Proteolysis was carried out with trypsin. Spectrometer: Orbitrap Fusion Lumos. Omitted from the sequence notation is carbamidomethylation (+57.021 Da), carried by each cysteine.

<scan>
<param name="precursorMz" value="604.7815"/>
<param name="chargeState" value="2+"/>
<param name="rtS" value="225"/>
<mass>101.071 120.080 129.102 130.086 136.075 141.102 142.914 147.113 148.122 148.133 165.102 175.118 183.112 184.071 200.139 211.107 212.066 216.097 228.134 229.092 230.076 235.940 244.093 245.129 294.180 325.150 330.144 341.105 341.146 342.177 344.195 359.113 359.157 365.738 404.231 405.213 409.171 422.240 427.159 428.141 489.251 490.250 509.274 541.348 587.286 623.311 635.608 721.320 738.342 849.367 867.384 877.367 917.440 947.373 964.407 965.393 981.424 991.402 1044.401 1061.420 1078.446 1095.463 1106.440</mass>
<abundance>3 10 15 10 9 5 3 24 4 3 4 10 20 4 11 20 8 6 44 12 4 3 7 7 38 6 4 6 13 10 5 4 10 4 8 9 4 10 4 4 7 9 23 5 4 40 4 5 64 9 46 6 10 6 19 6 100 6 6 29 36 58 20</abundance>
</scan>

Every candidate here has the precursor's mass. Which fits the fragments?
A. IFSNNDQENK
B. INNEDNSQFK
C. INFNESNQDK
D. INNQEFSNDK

B, which is INNEDNSQFK. b and y ions that find a matching peak: 2 for A, 11 for B, 5 for C and 6 for D.

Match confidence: 0.99
Assigned peaks:
y(1) +K 147.113
y(2) +F 294.180
y(3) +Q 422.240
y(4) +S 509.274
y(5) +N 623.311
y(6) +D 738.342
y(7) +E 867.384
y(8) +N 981.424
y(9) +N 1095.463
b(2) +IN 228.134
b(3) +N 342.177
y(1)-H2O 129.102
y(1)-NH3 130.086
y(3)-H2O 404.231
y(3)-NH3 405.213
y(6)-NH3 721.320
y(7)-H2O 849.367
y(8)-NH3 964.407
y(9)-NH3 1078.446
b(2)-NH3 211.107
b(3)-NH3 325.150
a(2) 200.139
int. SQ 216.097
int. NN 229.092
int. DN 230.076
int. NE 244.093
Imm-Q 101.071
Imm-F 120.080